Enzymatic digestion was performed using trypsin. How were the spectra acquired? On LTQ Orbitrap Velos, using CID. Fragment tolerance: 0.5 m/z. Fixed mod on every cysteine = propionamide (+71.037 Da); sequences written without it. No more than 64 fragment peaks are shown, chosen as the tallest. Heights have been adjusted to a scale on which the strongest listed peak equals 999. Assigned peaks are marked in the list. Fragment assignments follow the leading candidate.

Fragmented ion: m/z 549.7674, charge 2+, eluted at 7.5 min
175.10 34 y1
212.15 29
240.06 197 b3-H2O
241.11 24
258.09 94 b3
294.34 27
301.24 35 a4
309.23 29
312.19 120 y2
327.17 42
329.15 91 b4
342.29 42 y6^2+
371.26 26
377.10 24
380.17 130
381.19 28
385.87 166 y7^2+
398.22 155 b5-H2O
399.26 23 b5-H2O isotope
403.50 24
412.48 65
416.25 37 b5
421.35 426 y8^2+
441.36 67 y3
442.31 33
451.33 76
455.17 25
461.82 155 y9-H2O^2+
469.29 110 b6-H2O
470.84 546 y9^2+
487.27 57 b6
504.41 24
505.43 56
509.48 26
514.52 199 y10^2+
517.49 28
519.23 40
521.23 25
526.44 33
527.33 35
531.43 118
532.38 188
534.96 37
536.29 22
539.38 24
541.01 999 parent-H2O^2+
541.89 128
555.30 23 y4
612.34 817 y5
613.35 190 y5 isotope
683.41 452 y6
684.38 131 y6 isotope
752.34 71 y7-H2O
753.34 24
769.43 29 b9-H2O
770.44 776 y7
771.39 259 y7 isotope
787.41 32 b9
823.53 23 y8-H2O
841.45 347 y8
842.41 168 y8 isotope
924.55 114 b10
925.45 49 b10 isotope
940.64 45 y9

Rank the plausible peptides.
ASVASAGNEHR
Match confidence: 0.99

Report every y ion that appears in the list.
y1, y2, y3, y4, y5, y6, y7, y8, y9 and y10.

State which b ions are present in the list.
b3, b4, b5, b6, b9 and b10.

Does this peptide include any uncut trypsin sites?
There are none.

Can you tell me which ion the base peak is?
Peak m/z 541.01 -> parent-H2O^2+: the whole peptide after loss of water.